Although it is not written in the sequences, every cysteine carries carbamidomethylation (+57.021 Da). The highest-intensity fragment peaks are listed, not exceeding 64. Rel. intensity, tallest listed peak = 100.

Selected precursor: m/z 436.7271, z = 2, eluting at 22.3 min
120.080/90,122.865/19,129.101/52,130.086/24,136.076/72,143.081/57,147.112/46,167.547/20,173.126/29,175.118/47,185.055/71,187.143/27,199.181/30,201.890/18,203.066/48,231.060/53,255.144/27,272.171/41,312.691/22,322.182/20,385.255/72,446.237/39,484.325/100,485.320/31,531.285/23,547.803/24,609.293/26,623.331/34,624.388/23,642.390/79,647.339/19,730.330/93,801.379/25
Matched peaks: y1 +R 175.118, y2 +P 272.171, y3 +L 385.255, y4 +V 484.325, y6 +GT 642.390, b2 +DD 231.060, y2-NH3 255.144, y6-H2O++ 312.691, a2 203.066
Candidates, best first:
1) DDGTVLPR (98%)
PTMs: none; Molecular formula: C36H61N11O14; Calculated monoisotopic mass: 871.4399 Da; Mass error: -0.3 ppm; Neutral mass: 871.440 Da; Stretches of unproven order: G3-T4

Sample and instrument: Origin (species): Caenorhabditis elegans. Recorded for this sample: material: embryos; treatment: heat stress (26 °C); extract: GFP-Trap immunoprecipitation. Digestion protease: trypsin. Spectra were acquired by HCD fragmentation; the instrument was Orbitrap Exploris 480.